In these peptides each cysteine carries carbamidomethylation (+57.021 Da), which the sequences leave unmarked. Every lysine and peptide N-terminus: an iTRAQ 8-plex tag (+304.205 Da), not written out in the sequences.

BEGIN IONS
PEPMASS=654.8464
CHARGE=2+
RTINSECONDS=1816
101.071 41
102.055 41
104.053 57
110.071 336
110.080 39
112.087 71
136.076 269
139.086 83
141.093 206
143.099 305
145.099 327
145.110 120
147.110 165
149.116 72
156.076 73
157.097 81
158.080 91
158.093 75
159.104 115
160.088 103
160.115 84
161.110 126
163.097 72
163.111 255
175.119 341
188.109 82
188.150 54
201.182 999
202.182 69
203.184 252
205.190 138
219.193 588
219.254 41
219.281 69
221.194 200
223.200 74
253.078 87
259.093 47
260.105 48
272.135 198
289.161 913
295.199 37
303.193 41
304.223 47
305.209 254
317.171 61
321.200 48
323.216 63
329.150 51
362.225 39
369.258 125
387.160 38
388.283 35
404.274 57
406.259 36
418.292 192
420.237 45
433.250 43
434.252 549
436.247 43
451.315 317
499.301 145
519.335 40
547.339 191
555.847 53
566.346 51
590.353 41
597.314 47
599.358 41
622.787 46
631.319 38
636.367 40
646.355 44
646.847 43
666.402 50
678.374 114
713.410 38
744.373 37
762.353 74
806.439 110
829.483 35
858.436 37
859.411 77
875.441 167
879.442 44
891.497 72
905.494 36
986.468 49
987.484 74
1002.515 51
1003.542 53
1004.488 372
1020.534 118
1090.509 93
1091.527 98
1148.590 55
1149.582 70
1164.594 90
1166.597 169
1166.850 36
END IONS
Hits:
1. ELMQVN[+0.9840]NR - 99%
Modified residues: deamidation on N6; Molecular formula: C47[13C]7H93N16[15N]O18S; Error: -2.1 ppm; Backbone bonds with an ion: 7 of 7; Precursor neutral mass: 1307.678 Da; Residues whose order the peaks leave open: none
Marked peaks:
101.07	immonium Q
102.06	immonium E
104.05	immonium M
112.09	immonium R-NH3
158.09	y1-NH3
175.12	y1
272.14	y2-NH3
289.16	y2
387.16	y3-NH3
406.26	a1
434.25	b1
547.34	b2
631.32	y5
678.37	b3
762.35	y6
806.44	b4
875.44	y7
905.49	b5
1002.52	b6-H2O
1020.53	b6

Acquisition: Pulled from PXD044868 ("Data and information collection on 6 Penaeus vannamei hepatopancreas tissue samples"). The sample originates from Penaeus vannamei. The sample: material: hepatopancreas; treatment: white spot syndrome virus infection; time: 12 h post infection. The proteins had been digested by trypsin. Measured on Q Exactive HF.